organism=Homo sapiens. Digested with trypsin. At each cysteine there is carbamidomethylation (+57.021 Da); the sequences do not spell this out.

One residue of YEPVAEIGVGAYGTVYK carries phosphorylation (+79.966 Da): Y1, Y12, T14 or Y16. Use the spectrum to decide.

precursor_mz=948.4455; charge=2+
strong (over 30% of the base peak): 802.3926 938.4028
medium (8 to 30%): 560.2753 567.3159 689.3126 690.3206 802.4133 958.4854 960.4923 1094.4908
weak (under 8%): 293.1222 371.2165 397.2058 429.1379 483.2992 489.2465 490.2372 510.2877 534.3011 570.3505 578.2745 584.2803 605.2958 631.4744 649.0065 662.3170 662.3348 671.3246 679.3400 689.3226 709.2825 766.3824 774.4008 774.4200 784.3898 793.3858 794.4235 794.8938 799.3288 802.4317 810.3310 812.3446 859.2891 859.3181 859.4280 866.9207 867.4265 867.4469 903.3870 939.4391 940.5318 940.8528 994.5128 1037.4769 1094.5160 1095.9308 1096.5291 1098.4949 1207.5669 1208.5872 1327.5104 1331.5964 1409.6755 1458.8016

Site: Y12. Peptide: YEPVAEIGVGAY[Phospho]GTVYK. y4 at 510.2877 and y5 at 567.3159: consistent with Y12, not with T14. Evidence: y4 at 510.2877 and y5 at 567.3159. Fits Y12. Does not fit Y16. ion(s): b7 at 802.3926, y8 at 938.4028 and y10 at 1094.4908 | fits: Y12 | does not fit: Y1.

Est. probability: 0.98
Annotated peaks: 802.3926 (b7); 938.4028 (y8); 1094.4908 (y10); 567.3159 (y5); 689.3126 (b6); 560.2753 (b5); 958.4854 (b9); 510.2877 (y4); 1037.4769 (y9); 867.4265 (y16²⁺ 13C); 774.4008 (a7); 397.2058 (int. EPVA); 784.3898 (b7-H2O); 793.3858 (y15-H2O²⁺); 866.9207 (y16²⁺); 810.3310 (y6); 1207.5669 (y11); 859.4280 (b8); 939.4391 (parent-H2O²⁺)